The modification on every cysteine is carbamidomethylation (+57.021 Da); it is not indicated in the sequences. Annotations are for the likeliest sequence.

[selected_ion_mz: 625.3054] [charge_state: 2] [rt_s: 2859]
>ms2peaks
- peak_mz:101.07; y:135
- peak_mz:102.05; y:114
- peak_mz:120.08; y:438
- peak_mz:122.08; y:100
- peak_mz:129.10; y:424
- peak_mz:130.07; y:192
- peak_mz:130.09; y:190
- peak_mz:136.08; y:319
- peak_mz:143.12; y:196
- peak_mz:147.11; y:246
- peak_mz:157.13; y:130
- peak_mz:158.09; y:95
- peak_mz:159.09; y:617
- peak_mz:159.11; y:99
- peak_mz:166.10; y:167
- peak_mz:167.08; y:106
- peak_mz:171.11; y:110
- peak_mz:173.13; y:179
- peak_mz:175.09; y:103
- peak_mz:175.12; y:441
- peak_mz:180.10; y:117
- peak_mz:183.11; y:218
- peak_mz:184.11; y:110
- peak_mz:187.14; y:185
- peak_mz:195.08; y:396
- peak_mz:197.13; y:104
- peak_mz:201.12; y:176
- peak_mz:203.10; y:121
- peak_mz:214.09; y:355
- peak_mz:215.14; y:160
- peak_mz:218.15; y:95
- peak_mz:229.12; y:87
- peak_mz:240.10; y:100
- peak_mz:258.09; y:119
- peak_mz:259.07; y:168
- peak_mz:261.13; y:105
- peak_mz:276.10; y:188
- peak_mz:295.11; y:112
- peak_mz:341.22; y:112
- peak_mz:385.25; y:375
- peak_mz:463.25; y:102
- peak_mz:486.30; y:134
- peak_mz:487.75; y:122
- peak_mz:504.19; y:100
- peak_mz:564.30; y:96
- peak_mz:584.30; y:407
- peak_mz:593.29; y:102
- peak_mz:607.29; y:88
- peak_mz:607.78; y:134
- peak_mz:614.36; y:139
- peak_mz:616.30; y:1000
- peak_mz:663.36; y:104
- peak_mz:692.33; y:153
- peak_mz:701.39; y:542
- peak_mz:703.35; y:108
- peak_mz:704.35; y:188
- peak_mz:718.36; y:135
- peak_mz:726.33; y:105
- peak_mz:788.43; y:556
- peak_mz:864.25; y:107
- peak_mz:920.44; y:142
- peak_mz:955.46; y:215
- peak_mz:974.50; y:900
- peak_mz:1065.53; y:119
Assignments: 616.30 -> precursor-H2O 2+; 974.50 -> y8; 159.09 -> immonium W; 788.43 -> y7; 701.39 -> y6; 175.12 -> y1; 385.25 -> y3; 276.10 -> b2; 259.07 -> b2-NH3; 614.36 -> y5; 101.07 -> a1; 486.30 -> y4; 487.75 -> y8 2+; 258.09 -> b2-H2O; 158.09 -> y1-NH3
Ranking:
  QM[Oxidation]WSSQTPLR 0.99
PTMs: oxidation on M2; Molecular formula: C53H84N16O17S; Precursor mass error: +3.3 ppm; Bonds covered: 7 of 9; From protein: RNA helicase (AXG93_1130s1780, A0A176VG96); Residues: 1147-1156; Organism: Marchantia polymorpha; Observed mass: 1248.596 Da; Residues whose order the peaks leave open: Q1-M2, P8-L9

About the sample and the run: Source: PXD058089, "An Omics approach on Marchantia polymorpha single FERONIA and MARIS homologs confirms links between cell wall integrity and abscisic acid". The sample comes from Marchantia polymorpha. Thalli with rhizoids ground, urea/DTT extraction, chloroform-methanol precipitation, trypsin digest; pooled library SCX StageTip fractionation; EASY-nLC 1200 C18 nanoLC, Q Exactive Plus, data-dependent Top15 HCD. Enzyme: trypsin. Setup: Q Exactive Plus, HCD.